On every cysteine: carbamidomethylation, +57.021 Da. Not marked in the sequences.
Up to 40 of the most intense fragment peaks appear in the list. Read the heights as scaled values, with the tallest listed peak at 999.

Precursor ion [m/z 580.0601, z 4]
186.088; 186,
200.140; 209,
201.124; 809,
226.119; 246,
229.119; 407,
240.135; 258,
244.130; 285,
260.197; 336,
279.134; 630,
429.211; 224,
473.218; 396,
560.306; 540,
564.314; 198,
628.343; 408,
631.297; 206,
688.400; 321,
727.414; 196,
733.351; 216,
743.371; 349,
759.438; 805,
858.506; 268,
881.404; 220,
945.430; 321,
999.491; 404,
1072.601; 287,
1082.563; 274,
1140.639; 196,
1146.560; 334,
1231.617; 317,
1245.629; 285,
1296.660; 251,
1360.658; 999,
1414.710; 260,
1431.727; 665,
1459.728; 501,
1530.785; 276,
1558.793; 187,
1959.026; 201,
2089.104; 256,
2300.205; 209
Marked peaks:
  186.09 internal-NA
  200.14 internal-AK
  201.12 a2
  229.12 b2
  244.13 internal-KD
  260.20 y2
  429.21 internal-KNAD
  560.31 y5
  628.34 b5
  688.40 y6
  743.37 b6
  759.44 y7
  858.51 y8
  1072.60 y10
  1082.56 b9-CH4SO
  1146.56 b9
  1245.63 b10
  1296.66 b11-CH4SO
  1360.66 b11
  1431.73 a12
  1459.73 b12
  1558.79 b13
  2089.10 y18
Top candidate: VEKDRDM(+15.99)QKVDVVAKNADKL
Confidence: confident
Formula: C97H169N29O34S
Precursor error: +0.2 ppm
Intensity explained: 66%
Bond coverage: 11 of 19
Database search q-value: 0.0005
Source protein: U3 small nucleolar RNA-associated protein 15 homolog (CELE_Y23H5B.5, Q9N477)
Taxon: Caenorhabditis elegans
Measured neutral mass: 2316.211 Da

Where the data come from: Material from Caenorhabditis elegans was analysed. The sample: strain: syp-4::ha(ie29); gfp::cosa-1(meIs8); genotype: HA-tagged SYP-4, GFP-tagged COSA-1; material: meiotic nuclei from germline; time: young adult (48 hours after L1); medium: peptone-enriched nematode growth medium with E. coli OP50; treatment: bait: anti-HA antibody (SYP-4::HA); extract: anti-HA immunoprecipitation, in-gel digestion. Digestion protease: chymotrypsin.